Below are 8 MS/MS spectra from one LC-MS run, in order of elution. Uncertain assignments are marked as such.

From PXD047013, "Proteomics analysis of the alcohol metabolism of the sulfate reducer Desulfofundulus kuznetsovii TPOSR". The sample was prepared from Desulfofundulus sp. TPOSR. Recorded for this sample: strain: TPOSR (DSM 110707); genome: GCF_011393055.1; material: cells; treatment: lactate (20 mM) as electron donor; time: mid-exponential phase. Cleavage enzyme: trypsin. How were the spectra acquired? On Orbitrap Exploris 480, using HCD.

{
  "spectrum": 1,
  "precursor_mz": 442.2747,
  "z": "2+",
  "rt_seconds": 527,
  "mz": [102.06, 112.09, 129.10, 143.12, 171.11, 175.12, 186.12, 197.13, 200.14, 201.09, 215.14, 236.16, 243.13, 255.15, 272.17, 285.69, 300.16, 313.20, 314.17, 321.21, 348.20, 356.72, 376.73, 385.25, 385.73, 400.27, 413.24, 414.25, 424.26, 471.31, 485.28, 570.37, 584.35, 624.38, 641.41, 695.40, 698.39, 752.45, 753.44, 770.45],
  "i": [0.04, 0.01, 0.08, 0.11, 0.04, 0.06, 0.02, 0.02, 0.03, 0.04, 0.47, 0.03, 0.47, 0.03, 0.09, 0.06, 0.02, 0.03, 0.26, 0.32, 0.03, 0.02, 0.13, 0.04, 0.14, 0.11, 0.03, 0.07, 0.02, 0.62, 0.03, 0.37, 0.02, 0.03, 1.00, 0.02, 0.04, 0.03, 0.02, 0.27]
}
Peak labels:
mz,ion
102.06,E immonium
112.09,R-NH3 immonium
143.12,internal-AV-CO
171.11,internal-AV
175.12,y1
200.14,internal-AK
201.09,internal-EA
215.14,a2
236.16,y4(2+)
243.13,b2
255.15,y2-NH3
272.17,y2
285.69,y5(2+)
300.16,internal-EAV
314.17,b3
321.21,y6(2+)
376.73,y7-H2O(2+)
385.73,y7(2+)
400.27,y3
413.24,b4
471.31,y4
570.37,y5
624.38,y6-NH3
641.41,y6
752.45,y7-H2O
770.45,y7
Leading candidate: LEAVAKPR
Certainty: confident
Molecular formula: C39H70N12O11; Precursor mass error: +6.9 ppm; Residues the ladder does not order: none

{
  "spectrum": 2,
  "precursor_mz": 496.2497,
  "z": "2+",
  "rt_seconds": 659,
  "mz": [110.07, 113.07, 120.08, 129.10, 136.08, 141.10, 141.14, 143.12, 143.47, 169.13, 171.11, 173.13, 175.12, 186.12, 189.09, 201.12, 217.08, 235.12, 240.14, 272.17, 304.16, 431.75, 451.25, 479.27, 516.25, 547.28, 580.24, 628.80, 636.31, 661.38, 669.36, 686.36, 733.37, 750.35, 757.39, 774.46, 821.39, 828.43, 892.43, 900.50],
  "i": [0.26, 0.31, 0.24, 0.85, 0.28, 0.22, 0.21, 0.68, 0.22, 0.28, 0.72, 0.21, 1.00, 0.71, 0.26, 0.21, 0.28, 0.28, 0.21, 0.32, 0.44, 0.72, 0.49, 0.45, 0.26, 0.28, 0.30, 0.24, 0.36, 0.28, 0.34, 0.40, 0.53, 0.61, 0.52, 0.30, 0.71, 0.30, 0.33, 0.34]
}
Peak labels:
mz,ion
143.12,a2
171.11,b2
175.12,y1
304.16,y2
580.24,y4
686.36,y6-CH4SO
750.35,y6
757.39,y7-CH4SO
821.39,y7
828.43,y8-CH4SO
892.43,y8
Leading candidate: VAAGIM[Oxidation]EER
Certainty: confident
Molecular formula: C40H70N12O15S; Precursor mass error: +4.4 ppm; Residues the ladder does not order: G4-I5, M6-E7

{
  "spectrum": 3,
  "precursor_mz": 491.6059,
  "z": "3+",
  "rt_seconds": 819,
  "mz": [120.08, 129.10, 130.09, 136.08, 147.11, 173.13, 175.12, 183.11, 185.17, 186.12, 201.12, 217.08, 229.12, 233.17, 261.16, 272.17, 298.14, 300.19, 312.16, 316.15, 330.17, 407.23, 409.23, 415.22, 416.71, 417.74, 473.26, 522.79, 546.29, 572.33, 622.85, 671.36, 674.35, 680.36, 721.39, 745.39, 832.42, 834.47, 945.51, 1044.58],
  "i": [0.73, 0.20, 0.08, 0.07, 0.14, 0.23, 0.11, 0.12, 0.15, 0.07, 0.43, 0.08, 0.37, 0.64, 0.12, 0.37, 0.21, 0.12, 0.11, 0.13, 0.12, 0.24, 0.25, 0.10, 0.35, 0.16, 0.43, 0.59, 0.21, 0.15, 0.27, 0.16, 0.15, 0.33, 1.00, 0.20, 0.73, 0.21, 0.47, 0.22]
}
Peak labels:
mz,ion
175.12,y1
201.12,a2
217.08,internal-DT
229.12,b2
272.17,y2
298.14,internal-DTV-H2O
300.19,internal-TVV
312.16,b3-H2O
316.15,internal-DTV
330.17,b3
409.23,y3
415.22,internal-DTVV
416.71,y7(2+)
473.26,y8(2+)
522.79,y9(2+)
546.29,y4
572.33,y10(2+)
622.85,y11(2+)
671.36,y12-H2O(2+)
674.35,y5
680.36,y12(2+)
745.39,y6
832.42,y7
945.51,y8
1044.58,y9
Leading candidate: IDTVVISAQHHPR
Certainty: confident
Molecular formula: C64H105N21O19; Precursor mass error: +4.3 ppm; Residues the ladder does not order: none

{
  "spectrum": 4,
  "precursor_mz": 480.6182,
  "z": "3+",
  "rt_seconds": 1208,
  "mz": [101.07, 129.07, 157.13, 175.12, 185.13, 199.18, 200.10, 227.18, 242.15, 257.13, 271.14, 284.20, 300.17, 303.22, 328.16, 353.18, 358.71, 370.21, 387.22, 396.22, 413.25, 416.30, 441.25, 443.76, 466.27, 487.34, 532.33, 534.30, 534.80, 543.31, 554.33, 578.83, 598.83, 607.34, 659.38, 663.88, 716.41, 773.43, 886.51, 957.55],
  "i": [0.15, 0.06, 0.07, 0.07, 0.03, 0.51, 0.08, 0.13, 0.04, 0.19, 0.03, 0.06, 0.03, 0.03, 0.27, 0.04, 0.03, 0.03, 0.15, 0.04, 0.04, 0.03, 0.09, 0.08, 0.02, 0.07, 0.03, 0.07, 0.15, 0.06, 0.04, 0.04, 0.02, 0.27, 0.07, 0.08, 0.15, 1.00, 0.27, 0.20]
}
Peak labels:
mz,ion
101.07,Q immonium
129.07,internal-GA
157.13,internal-AI-CO
175.12,y1
185.13,internal-AI
199.18,a2
200.10,internal-AQ
227.18,b2
242.15,internal-LGA
257.13,internal-GAQ
271.14,internal-AQA
284.20,b3
303.22,y2
328.16,internal-GAQA
358.71,y7(2+)
370.21,internal-LGAQ
387.22,y8(2+)
416.30,y3
443.76,y9(2+)
466.27,b5-NH3
487.34,y4
534.30,y11-H2O(2+)
534.80,y11-NH3(2+)
543.31,y11(2+)
554.33,b6
578.83,y12(2+)
598.83,y13-NH3(2+)
607.34,y13(2+)
659.38,y6
663.88,y14(2+)
716.41,y7
773.43,y8
886.51,y9
957.55,y10
Leading candidate: LLGAQAIGGGDAIKR
Certainty: confident
Molecular formula: C62H110N20O19; Precursor mass error: +5.0 ppm; Residues the ladder does not order: G10-D11

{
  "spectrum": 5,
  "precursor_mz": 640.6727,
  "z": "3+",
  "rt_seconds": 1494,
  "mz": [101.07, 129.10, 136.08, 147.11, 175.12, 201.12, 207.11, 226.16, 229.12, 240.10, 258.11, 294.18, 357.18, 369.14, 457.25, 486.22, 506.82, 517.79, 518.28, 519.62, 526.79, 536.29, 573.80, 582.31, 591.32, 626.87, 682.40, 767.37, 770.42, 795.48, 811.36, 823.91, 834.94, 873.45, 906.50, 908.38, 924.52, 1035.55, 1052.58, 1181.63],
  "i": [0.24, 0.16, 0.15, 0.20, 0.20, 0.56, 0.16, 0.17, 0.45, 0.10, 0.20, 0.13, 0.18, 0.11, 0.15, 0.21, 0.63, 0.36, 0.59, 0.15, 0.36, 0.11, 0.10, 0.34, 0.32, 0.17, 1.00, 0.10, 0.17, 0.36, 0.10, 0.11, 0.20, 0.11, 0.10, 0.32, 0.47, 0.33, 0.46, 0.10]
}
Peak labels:
mz,ion
136.08,Y immonium
175.12,y1
207.11,a2
506.82,y9(2+)
519.62,y14(3+)
767.37,b14(2+)
770.42,y14-NH3(2+)
823.91,b15(2+)
834.94,y15-NH3(2+)
873.45,b16(2+)
908.38,b8
Leading candidate: AYESGERDAGRLVELVR
Certainty: fairly confident
Molecular formula: C81H134N26O28; Precursor mass error: +5.3 ppm; Residues the ladder does not order: A1-E3, S4-D8, A9-E14

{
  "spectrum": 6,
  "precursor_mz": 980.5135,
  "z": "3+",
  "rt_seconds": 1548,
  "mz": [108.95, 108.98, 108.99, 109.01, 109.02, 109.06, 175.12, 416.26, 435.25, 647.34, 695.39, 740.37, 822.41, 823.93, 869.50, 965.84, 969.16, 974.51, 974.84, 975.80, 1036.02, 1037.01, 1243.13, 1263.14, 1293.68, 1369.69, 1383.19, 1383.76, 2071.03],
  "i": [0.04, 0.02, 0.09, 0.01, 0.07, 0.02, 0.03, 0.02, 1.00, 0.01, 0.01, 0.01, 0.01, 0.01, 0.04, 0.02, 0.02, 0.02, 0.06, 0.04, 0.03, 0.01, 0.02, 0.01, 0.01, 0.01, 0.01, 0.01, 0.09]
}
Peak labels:
mz,ion
175.12,y1
416.26,y4
435.25,y8(2+)
647.34,b12(2+)
740.37,b14(2+)
823.93,y15(2+)
869.50,y8
974.51,precursor-H2O(3+)
974.84,precursor-NH3(3+)
1036.02,b19(2+)
1243.13,y23(2+)
1293.68,b12
1383.19,b26(2+)
2071.03,b19
Leading candidate: GQLRPVGFTAHEGEYTIVDPRAEAVAR
Certainty: tentative

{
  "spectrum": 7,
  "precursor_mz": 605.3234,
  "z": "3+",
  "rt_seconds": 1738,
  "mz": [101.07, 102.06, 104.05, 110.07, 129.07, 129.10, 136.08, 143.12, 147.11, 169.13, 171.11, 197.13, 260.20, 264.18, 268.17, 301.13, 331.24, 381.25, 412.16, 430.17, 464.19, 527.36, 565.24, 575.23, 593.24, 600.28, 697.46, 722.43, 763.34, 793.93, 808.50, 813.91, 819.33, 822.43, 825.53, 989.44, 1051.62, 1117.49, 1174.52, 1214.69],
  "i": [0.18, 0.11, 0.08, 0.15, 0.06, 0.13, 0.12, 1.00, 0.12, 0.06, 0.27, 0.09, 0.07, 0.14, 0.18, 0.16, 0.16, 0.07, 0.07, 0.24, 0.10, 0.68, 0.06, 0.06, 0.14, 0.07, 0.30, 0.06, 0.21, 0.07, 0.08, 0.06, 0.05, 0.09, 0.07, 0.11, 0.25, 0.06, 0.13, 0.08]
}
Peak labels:
mz,ion
101.07,Q immonium
102.06,E immonium
110.07,H immonium
129.10,y1-H2O
136.08,Y immonium
143.12,a2
147.11,y1
169.13,internal-PV-CO
171.11,b2
197.13,internal-PV
260.20,y2
264.18,y5(2+)
268.17,internal-GLP
301.13,internal-YH
331.24,y3
412.16,internal-EYH-H2O
430.17,internal-EYH
464.19,internal-YHY
527.36,y5
593.24,internal-EYHY
600.28,b5
697.46,y7
763.34,b6
808.50,y8-NH3
813.91,y14-NH3(2+)
822.43,y14(2+)
989.44,b8
1051.62,y10
1117.49,b9
1174.52,b10
1214.69,y11
Leading candidate: GLEYHYPEQGLPVALK
Certainty: confident
Molecular formula: C85H128N20O24; Precursor mass error: +4.0 ppm; Residues the ladder does not order: G1-L2, E3-H5, P7-E8, P12-V13

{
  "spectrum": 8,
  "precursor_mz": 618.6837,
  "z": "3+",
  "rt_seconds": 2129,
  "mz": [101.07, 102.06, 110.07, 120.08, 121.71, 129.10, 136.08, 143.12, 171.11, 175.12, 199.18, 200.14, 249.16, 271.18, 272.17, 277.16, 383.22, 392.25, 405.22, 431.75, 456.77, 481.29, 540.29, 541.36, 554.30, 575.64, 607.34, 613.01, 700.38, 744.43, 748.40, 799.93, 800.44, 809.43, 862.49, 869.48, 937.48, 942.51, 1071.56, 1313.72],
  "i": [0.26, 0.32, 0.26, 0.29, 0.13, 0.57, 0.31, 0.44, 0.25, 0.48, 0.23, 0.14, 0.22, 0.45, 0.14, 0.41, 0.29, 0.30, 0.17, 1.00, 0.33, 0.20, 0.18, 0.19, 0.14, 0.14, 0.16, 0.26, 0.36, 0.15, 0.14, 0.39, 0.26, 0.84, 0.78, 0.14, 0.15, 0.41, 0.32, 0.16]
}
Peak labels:
mz,ion
102.06,E immonium
175.12,y1
271.18,y4(2+)
392.25,y6(2+)
456.77,y7(2+)
541.36,y4
613.01,precursor-NH3(3+)
700.38,b6
799.93,y13(2+)
869.48,y14-NH3(2+)
942.51,b8
1071.56,b9
Leading candidate: VRAMEIIEELEPLRR
Certainty: fairly confident
Molecular formula: C80H140N24O24S; Precursor mass error: +5.4 ppm; Residues the ladder does not order: V1-R2, A3-I6, I7-E8, L10-E11, P12-R14